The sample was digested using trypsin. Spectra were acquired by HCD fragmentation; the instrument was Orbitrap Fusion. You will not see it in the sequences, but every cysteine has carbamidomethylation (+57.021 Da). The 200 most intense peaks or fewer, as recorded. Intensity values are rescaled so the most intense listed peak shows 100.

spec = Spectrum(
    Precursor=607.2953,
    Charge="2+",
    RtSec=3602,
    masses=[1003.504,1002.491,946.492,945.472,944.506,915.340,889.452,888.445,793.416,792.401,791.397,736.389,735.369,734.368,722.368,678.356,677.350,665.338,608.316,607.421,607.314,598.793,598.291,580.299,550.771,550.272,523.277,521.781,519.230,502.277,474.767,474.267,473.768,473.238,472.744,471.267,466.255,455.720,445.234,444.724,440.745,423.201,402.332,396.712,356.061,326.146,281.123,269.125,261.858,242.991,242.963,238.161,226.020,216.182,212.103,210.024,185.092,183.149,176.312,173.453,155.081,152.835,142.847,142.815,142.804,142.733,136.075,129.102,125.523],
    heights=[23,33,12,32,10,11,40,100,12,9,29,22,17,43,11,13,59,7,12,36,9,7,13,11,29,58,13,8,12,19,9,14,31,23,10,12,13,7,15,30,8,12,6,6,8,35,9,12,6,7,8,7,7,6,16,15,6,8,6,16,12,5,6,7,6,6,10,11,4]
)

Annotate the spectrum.
238.161 (y_2), 466.255 (y_4), 523.277 (y_5), 580.299 (y_6), 677.350 (y_7), 734.368 (y_8), 791.397 (y_9), 888.445 (y_10), 444.724 (y_10++), 945.472 (y_11), 473.238 (y_11++), 1002.491 (y_12), 550.272 (y_13++), 212.103 (b_3), 269.125 (b_4), 326.146 (b_5), 423.201 (b_6), 519.230 (b_8-H2O), 598.291 (precursor-H2O++), 155.081 (GP internal), 550.771 (y_13++ isotope), 598.793 (precursor-H2O++ isotope), 678.356 (y_7 isotope), 735.369 (y_8 isotope), 792.401 (y_9 isotope), 889.452 (y_10 isotope)

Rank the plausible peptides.
GGPGGPGGPGGPMGR[Label:13C(6)]
Assignment confidence: firm
Not ruled out: -

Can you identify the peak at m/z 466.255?
m/z 466.255 is identified as y_4, representing the last 4 residues (PMGR), charge 1+.

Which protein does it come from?
RNA-binding protein EWS (EWSR1, Q01844), residues 472 to 486.

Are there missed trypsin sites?
There are none.